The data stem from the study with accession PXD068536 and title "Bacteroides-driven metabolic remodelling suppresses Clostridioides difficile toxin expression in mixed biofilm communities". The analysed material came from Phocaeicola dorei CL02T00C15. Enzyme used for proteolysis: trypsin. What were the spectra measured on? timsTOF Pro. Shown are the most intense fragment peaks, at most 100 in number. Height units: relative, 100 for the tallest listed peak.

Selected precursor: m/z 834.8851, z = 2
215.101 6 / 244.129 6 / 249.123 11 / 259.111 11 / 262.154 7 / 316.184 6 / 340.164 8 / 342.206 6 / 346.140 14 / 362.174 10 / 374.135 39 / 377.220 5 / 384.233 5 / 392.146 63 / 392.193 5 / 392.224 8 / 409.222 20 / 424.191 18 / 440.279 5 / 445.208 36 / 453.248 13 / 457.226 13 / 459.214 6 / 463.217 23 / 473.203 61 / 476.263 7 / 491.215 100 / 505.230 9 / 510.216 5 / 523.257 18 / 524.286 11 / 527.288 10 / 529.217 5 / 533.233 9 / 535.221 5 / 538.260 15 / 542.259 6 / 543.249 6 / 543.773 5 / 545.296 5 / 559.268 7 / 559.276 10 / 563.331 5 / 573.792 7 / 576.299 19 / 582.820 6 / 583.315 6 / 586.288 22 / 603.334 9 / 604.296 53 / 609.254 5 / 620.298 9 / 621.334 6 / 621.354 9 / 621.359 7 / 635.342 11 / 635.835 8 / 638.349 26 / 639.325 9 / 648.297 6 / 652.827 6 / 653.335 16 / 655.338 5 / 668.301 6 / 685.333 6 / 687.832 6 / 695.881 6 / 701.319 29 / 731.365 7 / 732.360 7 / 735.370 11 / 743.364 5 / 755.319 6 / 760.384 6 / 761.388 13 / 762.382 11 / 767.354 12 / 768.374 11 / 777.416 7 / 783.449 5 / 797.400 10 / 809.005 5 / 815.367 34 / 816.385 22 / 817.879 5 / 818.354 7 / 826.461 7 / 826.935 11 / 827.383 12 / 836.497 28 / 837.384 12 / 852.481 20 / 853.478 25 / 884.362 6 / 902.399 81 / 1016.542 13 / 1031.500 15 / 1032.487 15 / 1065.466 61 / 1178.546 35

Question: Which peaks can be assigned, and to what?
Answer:
y2 +SR	262.154
y3 +F	409.222
y4 +E	538.260
y5 +Y	701.319
y6 +N	815.367
y7 +S	902.399
y8 +Y	1065.466
y8^2+	533.233
y9 +L	1178.546
b3 +EFD	392.146
b4 +V	491.215
b5 +L	604.296
b6 +Y	767.354
y3-NH3	392.193
y11-H2O^2+	687.832
b2-H2O	259.111
b3-H2O	374.135
b4-H2O	473.203
b5-H2O	586.288
a2	249.123
a4	463.217
a5	576.299
int. DV	215.101

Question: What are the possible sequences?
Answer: EFDVLYSNYEFSR, confident, 99%